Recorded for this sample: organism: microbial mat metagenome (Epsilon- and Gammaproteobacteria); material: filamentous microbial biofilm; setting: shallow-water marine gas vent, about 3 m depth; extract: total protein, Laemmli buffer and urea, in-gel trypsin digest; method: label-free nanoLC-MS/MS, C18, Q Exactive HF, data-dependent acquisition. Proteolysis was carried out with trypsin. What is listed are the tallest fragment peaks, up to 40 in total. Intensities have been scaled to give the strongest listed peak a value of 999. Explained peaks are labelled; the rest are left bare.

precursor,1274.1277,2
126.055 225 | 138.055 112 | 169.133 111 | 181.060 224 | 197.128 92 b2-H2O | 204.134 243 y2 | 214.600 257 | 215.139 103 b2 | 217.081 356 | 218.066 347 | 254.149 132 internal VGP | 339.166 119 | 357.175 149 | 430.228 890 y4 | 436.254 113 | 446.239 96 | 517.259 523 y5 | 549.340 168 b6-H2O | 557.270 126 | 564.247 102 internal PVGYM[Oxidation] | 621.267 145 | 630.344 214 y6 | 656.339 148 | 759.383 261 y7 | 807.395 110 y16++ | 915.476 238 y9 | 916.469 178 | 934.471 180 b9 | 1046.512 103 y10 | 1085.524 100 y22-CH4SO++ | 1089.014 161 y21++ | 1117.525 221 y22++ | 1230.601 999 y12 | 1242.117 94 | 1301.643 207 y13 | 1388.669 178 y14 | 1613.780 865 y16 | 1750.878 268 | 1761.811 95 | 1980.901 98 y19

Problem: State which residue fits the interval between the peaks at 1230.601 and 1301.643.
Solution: The gap is 71.042, which matches alanine (A), residue mass 71.037.

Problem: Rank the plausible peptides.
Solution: ITVGPVGYM[Oxidation]PQSAPSMGVELSPEGK (0.99)

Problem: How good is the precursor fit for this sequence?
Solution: +0.5 ppm, based on a calculated m/z of 1274.1271.

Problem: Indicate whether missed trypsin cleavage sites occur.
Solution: There are none.